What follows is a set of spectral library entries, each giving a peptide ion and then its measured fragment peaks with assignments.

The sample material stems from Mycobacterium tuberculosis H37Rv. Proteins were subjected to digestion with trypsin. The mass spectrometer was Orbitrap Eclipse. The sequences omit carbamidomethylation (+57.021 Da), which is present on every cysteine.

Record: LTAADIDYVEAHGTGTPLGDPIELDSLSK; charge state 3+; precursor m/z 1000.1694
142.122 [32.6]
152.107 [15.6]
173.092 [14.6] <internal TA>
181.655 [16.9]
183.149 [27.7] <internal PL-CO>
187.144 [67.2] <a2>
197.128 [85.7] <b2-H2O>
211.144 [15.7] <internal PL>
215.139 [48.0] <b2>
234.145 [27.5] <y2>
258.108 [22.7] <internal AAD>
268.166 [100.0] <b3-H2O>
357.215 [14.4] <b4>
359.156 [28.9] <internal TAAD>
383.194 [37.3] <internal PLGD>
434.262 [48.1] <y4>
454.229 [23.5] <b5-H2O>
472.241 [42.0] <b5>
501.278 [15.8] <y9 2+>
549.289 [26.8] <y5>
568.302 [18.4] <internal PIELD>
662.374 [32.6] <y6>
692.369 [17.0] <y13 2+>
692.877 [20.8] <y13 2+ isotope>
791.416 [37.0] <y7>
918.975 [17.3] <y18 2+>
919.474 [28.5] <y18 2+ isotope>
954.491 [14.0] <y19 2+>
1014.447 [15.1]
1150.074 [17.9] <y22 2+>
1150.578 [32.7] <y22 2+ isotope>
1173.599 [45.3] <y11>
1198.579 [14.6] <y23-H2O 2+>
1207.596 [25.4] <y23 2+>
1208.093 [47.9] <y23 2+ isotope>
1241.569 [18.5]
1264.131 [17.3] <y24 2+>
1321.649 [20.3] <y25 2+>
1383.726 [73.3] <y13>
1392.680 [20.1] <y27 2+>
Estimated confidence: 99%

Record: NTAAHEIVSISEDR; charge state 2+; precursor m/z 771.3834
110.071 [22.5] <immonium H>
111.894 [13.4]
120.081 [17.1]
123.082 [23.3]
124.503 [19.5]
127.038 [15.8]
128.224 [17.4]
136.075 [21.0]
144.969 [16.7]
147.657 [88.9]
147.669 [49.4]
173.093 [18.6] <internal TA>
174.269 [20.3]
175.119 [100.0] <y1>
181.659 [43.5]
185.164 [51.7]
216.098 [58.7] <b2>
289.204 [22.3]
323.061 [26.5]
327.778 [24.1]
367.929 [26.9]
372.192 [35.8]
592.803 [34.1] <y10 2+>
624.277 [37.3] <b6>
656.327 [86.2]
706.337 [56.7] <y6>
719.356 [25.2]
753.369 [43.1]
754.323 [67.1]
762.875 [74.3] <p-NH3 2+>
805.406 [61.1] <y7>
856.405 [32.5]
918.491 [94.3] <y8>
1047.532 [89.9] <y9>
1184.605 [49.0]
Estimated confidence: 99%

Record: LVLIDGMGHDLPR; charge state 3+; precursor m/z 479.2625
120.081 [38.3]
129.102 [30.3]
130.086 [20.7]
133.086 [25.8]
143.118 [22.8]
147.112 [24.1]
175.119 [47.0] <y1>
181.651 [19.2]
181.670 [19.4]
185.165 [100.0] <a2>
199.180 [53.0]
201.123 [30.8]
213.160 [34.2] <b2>
258.145 [24.3]
270.078 [21.8]
272.171 [32.2] <y2>
276.156 [20.5]
299.094 [23.9]
347.682 [17.8] <y6 2+>
354.220 [22.6]
365.185 [25.7]
366.186 [41.8]
385.255 [29.0] <y3>
389.241 [28.6]
420.683 [26.3]
441.716 [34.2] <y8 2+>
451.271 [22.1]
497.242 [26.2]
499.232 [61.4] <y9 2+>
504.269 [35.5]
534.199 [21.1]
555.775 [25.8] <y10 2+>
587.388 [36.9]
612.318 [34.7] <y11 2+>
637.341 [20.7] <y5>
686.454 [19.6]
694.364 [52.4] <y6>
695.357 [19.7]
882.427 [46.6] <y8>
997.455 [99.9] <y9>
Estimated confidence: 99%

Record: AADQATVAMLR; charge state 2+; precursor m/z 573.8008
115.086 [5.6] <a2>
120.080 [7.7]
129.102 [6.7]
131.117 [9.5]
173.128 [7.2]
175.118 [17.8] <y1>
181.658 [7.7]
183.076 [11.8]
201.124 [6.0]
225.123 [5.5]
242.150 [7.6]
244.092 [8.9]
252.097 [7.1]
258.108 [8.9] <b3>
260.124 [8.8]
270.108 [27.6]
271.177 [5.2] <y2-NH3>
288.119 [12.4]
288.203 [44.2] <y2>
355.199 [5.3]
383.192 [10.7]
472.291 [5.5]
474.268 [6.4]
490.280 [13.5] <y4>
589.346 [12.9] <y5>
640.305 [4.9]
660.331 [33.3]
684.368 [8.3]
690.397 [26.4] <y6>
705.379 [8.7]
729.354 [6.0]
747.364 [100.0]
761.435 [24.2] <y7>
775.380 [5.3]
810.404 [4.7]
818.466 [5.5]
860.449 [20.0]
889.489 [5.1] <y8>
905.495 [28.6]
1004.509 [16.9] <y9>
Estimated confidence: 99%